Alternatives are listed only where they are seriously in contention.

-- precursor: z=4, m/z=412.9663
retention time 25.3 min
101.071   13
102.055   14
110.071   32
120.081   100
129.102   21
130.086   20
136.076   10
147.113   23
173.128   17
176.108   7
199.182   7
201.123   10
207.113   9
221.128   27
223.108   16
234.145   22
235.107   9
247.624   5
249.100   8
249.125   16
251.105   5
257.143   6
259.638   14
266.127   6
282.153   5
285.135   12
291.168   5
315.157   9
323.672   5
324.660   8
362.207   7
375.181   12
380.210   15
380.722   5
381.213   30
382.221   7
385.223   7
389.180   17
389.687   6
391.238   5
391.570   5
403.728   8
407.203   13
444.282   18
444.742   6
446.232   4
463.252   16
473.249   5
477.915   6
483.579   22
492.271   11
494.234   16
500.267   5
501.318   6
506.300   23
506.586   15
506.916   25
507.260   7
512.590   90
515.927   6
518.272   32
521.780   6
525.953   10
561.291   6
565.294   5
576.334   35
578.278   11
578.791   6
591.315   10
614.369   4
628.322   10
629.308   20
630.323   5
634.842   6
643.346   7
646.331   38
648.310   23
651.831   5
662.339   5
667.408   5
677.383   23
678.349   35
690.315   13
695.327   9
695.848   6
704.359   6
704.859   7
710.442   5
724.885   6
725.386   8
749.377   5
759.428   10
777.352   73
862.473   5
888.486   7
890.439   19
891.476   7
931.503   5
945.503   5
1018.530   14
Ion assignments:
- 147.113: y1
- 234.145: y2
- 381.213: y3
- 518.272: y4
- 259.638: y4^2
- 646.331: y5
- 323.672: y5^2
- 759.428: y6
- 380.210: y6^2
- 473.249: y8^2
- 565.294: y10^2
- 643.346: y11^2
- 483.579: y12^3
- 512.590: y13^3
- 201.123: b2
- 704.359: b6
- 890.439: b8
- 129.102: y1-18
- 130.086: y1-17
- 500.267: y4-18
- 628.322: y5-18
- 629.308: y5-17
- 315.157: y5-17^2
- 173.128: a2
- 207.113: FS-28 internal
- 235.107: FS internal
- 266.127: QH internal
- 285.135: HF internal
- 407.203: SYR internal
- 494.234: SYRS internal
- 101.071: Imm-Q
- 102.055: Imm-E
- 110.071: Imm-H
- 120.081: Imm-F
- 136.076: Imm-Y
Suggested sequence: LSYRSPGEIQHFSK (near certain)
PTMs: none
Chemical formula: C74H113N21O22
Calculated monoisotopic mass: 1647.8369 Da
Precursor mass error: -0.5 ppm
Intensity explained: 49%
Cleavages seen: 11 of 13
Protein match: Caspase recruitment domain-containing protein 8 (CARD8, Q9Y2G2)
Location: 391-404
Species: Homo sapiens

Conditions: The analysed material came from Homo sapiens. Digestion enzyme: trypsin. Fragmentation = HCD.